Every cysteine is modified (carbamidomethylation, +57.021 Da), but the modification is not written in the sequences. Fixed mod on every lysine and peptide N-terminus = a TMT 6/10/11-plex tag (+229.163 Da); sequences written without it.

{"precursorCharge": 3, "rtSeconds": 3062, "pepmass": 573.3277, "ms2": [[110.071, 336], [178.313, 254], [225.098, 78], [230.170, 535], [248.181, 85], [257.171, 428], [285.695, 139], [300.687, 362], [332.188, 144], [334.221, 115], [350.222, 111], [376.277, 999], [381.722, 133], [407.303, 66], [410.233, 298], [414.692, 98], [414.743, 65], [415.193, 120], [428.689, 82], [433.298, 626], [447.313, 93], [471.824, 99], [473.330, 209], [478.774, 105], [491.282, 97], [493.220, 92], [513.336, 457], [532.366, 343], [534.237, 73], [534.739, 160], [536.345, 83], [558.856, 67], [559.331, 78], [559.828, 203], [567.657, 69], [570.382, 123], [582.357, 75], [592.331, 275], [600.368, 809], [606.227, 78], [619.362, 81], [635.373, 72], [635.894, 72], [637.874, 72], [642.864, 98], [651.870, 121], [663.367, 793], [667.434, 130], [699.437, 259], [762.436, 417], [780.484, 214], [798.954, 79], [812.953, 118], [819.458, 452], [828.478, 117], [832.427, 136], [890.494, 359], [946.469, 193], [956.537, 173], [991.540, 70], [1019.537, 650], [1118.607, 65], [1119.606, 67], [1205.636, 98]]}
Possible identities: {"FNTAVGAEVSHK": "99%"}
Molecular formula: C71[13C]8H126N18[15N]2O22 | Monoisotopic mass: 1716.9565 Da | Bonds covered: 10 of 11 | Observed mass: 1716.961 Da | Cleavage: one end was not made by the enzyme | Order not fixed by the main ion series: F1-N2
Fragment annotation:
376.277 y1
513.336 y2
257.171 y2++
600.368 y3
300.687 y3++
699.437 y4
350.222 y4++
828.478 y5
414.743 y5++
956.537 y7
478.774 y7++
491.282 b2
592.331 b3
663.367 b4
762.436 b5
819.458 b6
890.494 b7
1019.537 b8
1118.607 b9
1205.636 b10
582.357 y3-H2O
635.373 a4
991.540 a8
567.657 parent-NH3+++
225.098 SH internal
110.071 Imm-H
230.170 intact tag
1119.606 b9 13C

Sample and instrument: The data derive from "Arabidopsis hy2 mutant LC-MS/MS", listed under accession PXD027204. The sample under study is from Arabidopsis thaliana. Sample conditions: strain: Col-4; material: seedlings; genotype: wild type; medium: half-strength Murashige and Skoog, 1% sucrose, agar; fraction: 5. Protease used: trypsin. MS instrument: Orbitrap Fusion Lumos | fragmentation: HCD.